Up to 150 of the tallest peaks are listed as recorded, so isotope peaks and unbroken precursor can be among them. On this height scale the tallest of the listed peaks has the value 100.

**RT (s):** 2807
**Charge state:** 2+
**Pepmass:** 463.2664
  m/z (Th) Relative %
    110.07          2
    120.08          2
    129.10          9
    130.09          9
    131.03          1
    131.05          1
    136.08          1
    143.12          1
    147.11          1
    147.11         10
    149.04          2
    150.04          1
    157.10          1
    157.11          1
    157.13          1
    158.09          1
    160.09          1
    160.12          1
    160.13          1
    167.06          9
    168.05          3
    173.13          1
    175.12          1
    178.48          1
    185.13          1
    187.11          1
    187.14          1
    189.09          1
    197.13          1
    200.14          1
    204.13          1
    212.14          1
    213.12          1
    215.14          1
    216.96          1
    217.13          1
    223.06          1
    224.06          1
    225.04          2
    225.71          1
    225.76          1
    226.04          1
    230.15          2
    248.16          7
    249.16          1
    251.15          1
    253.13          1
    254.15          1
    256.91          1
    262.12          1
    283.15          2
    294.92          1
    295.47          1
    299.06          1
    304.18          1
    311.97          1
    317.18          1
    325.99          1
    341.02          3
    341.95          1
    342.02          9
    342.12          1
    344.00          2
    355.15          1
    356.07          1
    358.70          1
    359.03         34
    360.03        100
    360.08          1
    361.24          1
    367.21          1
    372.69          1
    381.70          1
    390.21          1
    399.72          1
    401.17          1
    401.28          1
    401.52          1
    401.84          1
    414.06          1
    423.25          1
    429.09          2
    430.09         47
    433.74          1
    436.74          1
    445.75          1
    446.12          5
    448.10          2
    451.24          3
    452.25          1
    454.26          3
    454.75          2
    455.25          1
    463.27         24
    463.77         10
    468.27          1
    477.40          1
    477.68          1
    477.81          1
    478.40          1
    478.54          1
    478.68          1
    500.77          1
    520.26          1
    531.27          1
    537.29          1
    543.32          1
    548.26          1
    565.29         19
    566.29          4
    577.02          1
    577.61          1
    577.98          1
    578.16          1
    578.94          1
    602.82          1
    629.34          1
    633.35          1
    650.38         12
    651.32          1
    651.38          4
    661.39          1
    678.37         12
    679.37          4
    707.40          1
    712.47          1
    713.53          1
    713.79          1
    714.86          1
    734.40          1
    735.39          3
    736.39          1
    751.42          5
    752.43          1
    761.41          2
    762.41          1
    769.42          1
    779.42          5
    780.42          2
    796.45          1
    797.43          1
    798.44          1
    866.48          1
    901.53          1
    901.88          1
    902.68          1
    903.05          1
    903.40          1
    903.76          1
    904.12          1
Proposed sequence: RFFNLTK, firm
Formula: C44H68N12O10
Matched intensity: 37%
Bond coverage: 6 of 6
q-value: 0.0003
Source protein: 40S ribosomal protein S6 (A0A0F7SYU1)
Observed mass: 924.518 Da
Stretches of unproven order: none
Peak identities:
463.27  p^2
565.29  b4
678.37  b5
650.38  a5
463.77  p^2 13C
147.11  y1
129.10  y1-H2O
130.09  y1-NH3
248.16  y2
779.42  b6
751.42  a6
566.29  b4 13C
651.38  a5 13C
679.37  b5 13C
454.26  p-H2O^2
451.24  b3
120.08  imm F
761.41  b6-H2O
454.75  p-NH3^2
230.15  y2-H2O
780.42  b6 13C
283.15  b4^2
752.43  a6 13C
390.21  b6^2
762.41  b6-H2O 13C
548.26  b4-NH3
537.29  a4
304.18  b2
455.25  p-NH3^2 13C
381.70  b6-NH3^2
769.42  y6
452.25  b3 13C
423.25  a3
361.24  y3
249.16  y2 13C

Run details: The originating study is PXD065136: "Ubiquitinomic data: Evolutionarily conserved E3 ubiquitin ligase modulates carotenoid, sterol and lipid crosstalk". Taxonomy: Phaffia rhodozyma. Experimental condition: strain: CBS 6938; material: cells; time: 12 h culture; extract: K-ε-GG ubiquitin remnant peptide enrichment. Digestion: trypsin. The mass spectrometer used was Q Exactive HF-X, with HCD as the fragmentation method.